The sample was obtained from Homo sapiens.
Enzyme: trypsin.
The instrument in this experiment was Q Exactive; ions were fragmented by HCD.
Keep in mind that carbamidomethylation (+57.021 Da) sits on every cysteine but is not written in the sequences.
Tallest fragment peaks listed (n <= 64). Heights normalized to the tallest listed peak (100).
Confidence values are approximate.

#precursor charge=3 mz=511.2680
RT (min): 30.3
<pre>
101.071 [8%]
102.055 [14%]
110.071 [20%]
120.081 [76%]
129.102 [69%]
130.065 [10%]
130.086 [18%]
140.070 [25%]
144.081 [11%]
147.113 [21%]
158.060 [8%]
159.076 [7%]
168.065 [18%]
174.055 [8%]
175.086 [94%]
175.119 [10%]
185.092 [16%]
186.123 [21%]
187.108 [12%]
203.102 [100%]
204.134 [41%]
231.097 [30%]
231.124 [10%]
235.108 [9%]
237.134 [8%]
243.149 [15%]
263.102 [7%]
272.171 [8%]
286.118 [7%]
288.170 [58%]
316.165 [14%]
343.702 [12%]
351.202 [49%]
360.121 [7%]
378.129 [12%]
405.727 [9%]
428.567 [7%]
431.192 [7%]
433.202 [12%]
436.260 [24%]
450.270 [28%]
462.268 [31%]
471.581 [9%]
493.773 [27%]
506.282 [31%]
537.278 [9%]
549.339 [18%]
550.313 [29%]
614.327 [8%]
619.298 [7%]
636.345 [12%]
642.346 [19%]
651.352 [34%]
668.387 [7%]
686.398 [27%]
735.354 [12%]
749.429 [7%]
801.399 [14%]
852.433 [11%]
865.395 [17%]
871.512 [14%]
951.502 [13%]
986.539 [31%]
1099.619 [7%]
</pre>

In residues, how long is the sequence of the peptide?
Its length is 13 residues.

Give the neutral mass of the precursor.
Applying (m/z − 1.00728) × 3 yields 1530.782 Da.

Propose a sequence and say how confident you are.
TEW[+15.9949]LDGKHVVFGK (prob. 0.90)

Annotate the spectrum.
147.113 y1; 204.134 y2; 351.202 y3; 450.270 y4; 549.339 y5; 686.398 y6; 343.702 y6++; 871.512 y8; 436.260 y8++; 986.539 y9; 493.773 y9++; 1099.619 y10; 550.313 y10++; 651.352 y11++; 231.097 b2; 129.102 y1-H2O; 130.086 y1-NH3; 186.123 y2-H2O; 187.108 y2-NH3; 642.346 y11-H2O++; 203.102 a2; 237.134 internal-HV; 288.170 internal-W[+15.9949]L-CO; 316.165 internal-W[+15.9949]L; 431.192 internal-W[+15.9949]LD; 102.055 imm. E; 110.071 imm. H; 120.081 imm. F

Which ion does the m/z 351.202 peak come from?
m/z 351.202, ion y3, the last 3 residues (FGK), charge 1+.

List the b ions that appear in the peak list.
b2.

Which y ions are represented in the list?
y1, y2, y3, y4, y5, y6, y8, y9, y10 and y11.

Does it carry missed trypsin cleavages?
1 left uncut: after K7.